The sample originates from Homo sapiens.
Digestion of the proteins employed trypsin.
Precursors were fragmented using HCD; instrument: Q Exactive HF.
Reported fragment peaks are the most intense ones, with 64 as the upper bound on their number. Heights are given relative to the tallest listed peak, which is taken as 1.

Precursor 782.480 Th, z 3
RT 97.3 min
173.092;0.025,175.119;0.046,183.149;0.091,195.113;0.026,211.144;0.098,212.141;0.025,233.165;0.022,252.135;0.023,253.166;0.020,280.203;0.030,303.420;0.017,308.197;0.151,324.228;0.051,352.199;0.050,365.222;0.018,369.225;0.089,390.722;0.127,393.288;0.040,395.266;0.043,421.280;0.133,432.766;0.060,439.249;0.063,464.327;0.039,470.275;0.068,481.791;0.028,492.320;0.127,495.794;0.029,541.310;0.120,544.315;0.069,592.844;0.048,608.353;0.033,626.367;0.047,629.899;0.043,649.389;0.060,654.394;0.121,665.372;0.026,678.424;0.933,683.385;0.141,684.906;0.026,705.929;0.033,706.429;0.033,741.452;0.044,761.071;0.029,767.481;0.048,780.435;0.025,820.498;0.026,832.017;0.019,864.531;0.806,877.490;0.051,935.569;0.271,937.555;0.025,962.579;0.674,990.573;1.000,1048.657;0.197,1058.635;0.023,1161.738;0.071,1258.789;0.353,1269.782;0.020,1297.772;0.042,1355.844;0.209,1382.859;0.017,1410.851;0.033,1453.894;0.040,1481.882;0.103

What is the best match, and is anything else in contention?
IRQEVGPPLPPLLAPLIATPPR
Est. probability: 99%
Also possible: none

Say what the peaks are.
173.092  internal AT
175.119  y1
183.149  internal PL-CO
195.113  internal PP
211.144  internal PL
252.135  internal GPP
253.166  b2-NH3
308.197  internal PPL
324.228  internal PLL
352.199  y3-NH3
369.225  y3
390.722  b7++
395.266  internal PLLA
421.280  internal LPPL
432.766  y8++
439.249  b8++
470.275  y4
492.320  internal PPLLA
495.794  b9++
541.310  y5
544.315  b10++
592.844  b11++
608.353  b5-H2O
626.367  b5
629.899  y12++
649.389  b12++
654.394  y6
665.372  b6-H2O
678.424  y13++
683.385  b6
705.929  b13++
706.429  b13++ M+1
741.452  b14++
767.481  y7
780.435  b7
832.017  y16++
864.531  y8
877.490  b8
935.569  y9
962.579  a9
990.573  b9
1048.657  y10
1161.738  y11
1258.789  y12
1297.772  b12
1355.844  y13
1382.859  a13
1410.851  b13
1453.894  a14
1481.882  b14

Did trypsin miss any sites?
1 altogether: after R2.

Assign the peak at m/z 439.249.
The ion at m/z 439.249 is b8++, corresponding to the first 8 residues (IRQEVGPP), charge 2+.